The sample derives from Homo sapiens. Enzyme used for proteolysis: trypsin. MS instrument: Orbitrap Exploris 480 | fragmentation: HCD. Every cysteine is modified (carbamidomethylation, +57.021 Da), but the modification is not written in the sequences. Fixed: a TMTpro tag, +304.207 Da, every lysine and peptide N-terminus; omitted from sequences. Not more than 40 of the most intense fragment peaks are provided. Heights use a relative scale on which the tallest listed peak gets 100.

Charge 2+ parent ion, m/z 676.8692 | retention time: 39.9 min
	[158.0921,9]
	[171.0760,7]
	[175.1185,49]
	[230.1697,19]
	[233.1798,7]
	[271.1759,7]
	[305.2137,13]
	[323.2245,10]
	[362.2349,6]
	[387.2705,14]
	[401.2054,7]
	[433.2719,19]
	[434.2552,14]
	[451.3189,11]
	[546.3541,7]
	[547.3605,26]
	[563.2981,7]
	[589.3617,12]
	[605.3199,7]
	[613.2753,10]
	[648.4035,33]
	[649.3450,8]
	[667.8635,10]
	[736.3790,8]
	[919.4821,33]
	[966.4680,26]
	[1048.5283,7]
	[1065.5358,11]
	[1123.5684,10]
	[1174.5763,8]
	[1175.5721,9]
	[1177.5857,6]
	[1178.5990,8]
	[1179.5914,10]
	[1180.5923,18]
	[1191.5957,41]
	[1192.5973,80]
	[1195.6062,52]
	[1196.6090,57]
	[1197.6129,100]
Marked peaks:
- y1-NH3, 158.0921
- y1, 175.1185
- y2-NH3, 271.1759
- cleaved tag, 305.2137
- y3, 387.2705
- b1, 434.2552
- b4, 649.3450
- precursor-H2O 2+, 667.8635
- b5, 736.3790
- y9, 919.4821
- b7, 966.4680
- b8, 1065.5358
Ranked matches:
1) EGSASTEVLR	99%
Modifications: only the fixed ones | Precursor mass error: -2.2 ppm | Cleavages seen: 6 of 9 | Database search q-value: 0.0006 | Neutral mass: 1351.724 Da